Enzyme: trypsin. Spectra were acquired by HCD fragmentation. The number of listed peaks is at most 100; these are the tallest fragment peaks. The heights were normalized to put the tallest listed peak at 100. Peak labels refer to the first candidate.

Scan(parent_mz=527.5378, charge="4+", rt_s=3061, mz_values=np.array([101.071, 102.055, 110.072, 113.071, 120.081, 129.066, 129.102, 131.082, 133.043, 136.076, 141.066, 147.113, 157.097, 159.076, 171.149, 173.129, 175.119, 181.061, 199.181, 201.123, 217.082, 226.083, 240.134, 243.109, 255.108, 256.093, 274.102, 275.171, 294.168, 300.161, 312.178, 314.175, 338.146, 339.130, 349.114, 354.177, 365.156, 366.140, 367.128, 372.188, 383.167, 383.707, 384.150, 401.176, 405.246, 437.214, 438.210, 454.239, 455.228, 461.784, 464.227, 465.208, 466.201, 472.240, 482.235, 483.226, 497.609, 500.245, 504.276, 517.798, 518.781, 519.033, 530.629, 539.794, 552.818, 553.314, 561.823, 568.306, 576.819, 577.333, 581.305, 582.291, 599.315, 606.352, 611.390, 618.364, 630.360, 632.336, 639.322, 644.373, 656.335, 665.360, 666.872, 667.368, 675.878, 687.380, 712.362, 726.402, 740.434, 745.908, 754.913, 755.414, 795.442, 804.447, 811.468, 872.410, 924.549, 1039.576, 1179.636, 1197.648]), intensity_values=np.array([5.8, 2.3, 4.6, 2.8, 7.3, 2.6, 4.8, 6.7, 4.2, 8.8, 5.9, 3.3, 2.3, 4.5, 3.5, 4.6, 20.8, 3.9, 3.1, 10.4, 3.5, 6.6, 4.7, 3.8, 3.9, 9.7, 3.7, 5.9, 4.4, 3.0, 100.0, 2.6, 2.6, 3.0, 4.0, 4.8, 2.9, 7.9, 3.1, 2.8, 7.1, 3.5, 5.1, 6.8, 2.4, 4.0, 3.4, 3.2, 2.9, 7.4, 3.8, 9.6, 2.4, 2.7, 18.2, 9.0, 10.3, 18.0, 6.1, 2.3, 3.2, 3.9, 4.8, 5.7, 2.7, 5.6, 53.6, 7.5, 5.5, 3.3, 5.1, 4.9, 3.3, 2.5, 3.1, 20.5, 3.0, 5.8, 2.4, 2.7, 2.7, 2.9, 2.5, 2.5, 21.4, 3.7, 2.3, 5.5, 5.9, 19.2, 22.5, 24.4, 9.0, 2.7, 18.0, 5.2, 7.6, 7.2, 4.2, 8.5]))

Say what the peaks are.
175.119 (y_1); 312.178 (y_2); 461.784 (y_7^2); 561.823 (y_9^2); 618.364 (y_10^2); 675.878 (y_11^2); 726.402 (y_12^2); 754.913 (y_13^2); 804.447 (y_14^2); 243.109 (b_2); 401.176 (b_4); 500.245 (b_5); 599.315 (b_6); 656.335 (b_7); 872.410 (b_9); 294.168 (y_2-H2O); 552.818 (y_9-H2O^2); 553.314 (y_9-NH3^2); 666.872 (y_11-H2O^2); 667.368 (y_11-NH3^2); 745.908 (y_13-H2O^2); 795.442 (y_14-H2O^2); 226.083 (b_2-NH3); 383.167 (b_4-H2O); 384.150 (b_4-NH3); 482.235 (b_5-H2O); 581.305 (b_6-H2O); 582.291 (b_6-NH3); 101.071 (a_1); 129.102 (internal VG-CO); 131.082 (internal GT-CO); 141.066 (internal GT-H2O); 157.097 (internal VG); 159.076 (internal GT); 173.129 (internal TV-CO); 201.123 (internal TV); 217.082 (internal TD); 256.093 (internal GTD-H2O); 274.102 (internal GTD); 372.188 (internal NGTV); 102.055 (immonium E); 110.072 (immonium H); 755.414 (y_13^2 13C)

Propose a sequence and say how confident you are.
QNGTVVGTDIAELLLRDHR [high]